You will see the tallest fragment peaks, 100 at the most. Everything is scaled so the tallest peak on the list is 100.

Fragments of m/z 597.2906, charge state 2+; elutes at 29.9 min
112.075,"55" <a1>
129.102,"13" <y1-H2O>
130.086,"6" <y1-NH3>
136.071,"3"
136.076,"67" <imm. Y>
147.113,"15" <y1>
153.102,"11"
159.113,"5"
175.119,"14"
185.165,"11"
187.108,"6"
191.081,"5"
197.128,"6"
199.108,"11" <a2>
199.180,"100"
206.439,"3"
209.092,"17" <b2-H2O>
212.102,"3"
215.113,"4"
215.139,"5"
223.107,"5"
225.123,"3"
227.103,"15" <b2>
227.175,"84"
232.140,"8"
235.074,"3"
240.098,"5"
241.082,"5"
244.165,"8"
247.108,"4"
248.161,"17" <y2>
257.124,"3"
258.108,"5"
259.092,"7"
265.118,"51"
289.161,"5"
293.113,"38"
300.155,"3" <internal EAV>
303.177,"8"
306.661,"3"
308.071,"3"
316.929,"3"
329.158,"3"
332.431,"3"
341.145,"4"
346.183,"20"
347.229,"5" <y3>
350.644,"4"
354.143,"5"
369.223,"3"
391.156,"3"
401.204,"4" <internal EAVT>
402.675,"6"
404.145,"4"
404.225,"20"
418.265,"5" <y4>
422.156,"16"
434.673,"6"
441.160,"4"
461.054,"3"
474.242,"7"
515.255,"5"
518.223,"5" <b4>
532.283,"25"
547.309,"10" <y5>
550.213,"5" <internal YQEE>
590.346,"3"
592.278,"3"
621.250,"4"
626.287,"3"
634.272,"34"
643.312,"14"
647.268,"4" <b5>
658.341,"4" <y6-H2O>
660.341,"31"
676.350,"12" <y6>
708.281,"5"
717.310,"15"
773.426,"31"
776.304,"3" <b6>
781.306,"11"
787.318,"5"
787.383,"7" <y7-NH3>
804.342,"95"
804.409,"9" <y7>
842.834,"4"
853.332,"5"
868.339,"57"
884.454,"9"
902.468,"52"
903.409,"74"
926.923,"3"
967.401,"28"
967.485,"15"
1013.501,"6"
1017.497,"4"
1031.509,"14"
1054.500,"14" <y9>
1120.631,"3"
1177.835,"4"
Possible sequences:
- (ac)-PSYQEEAVTK [99%]
Mods: acetylation on the N-terminus; Molecular formula: C52H80N12O20; Calculated monoisotopic mass: 1192.5612 Da; Error: +4.6 ppm; Species: Homo sapiens

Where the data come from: The biological material was derived from Homo sapiens. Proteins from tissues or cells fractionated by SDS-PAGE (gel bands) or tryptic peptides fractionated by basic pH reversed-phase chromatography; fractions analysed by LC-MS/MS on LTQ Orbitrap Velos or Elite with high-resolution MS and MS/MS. Sample conditions: clinical group: histologically normal; time: adult; material: ovary; extract: SDS-PAGE gel protein fractionation; method: gel fractionation, LTQ Orbitrap Elite; fraction: 16. The peptides come from proteins digested with trypsin. Peptide fragmentation: HCD.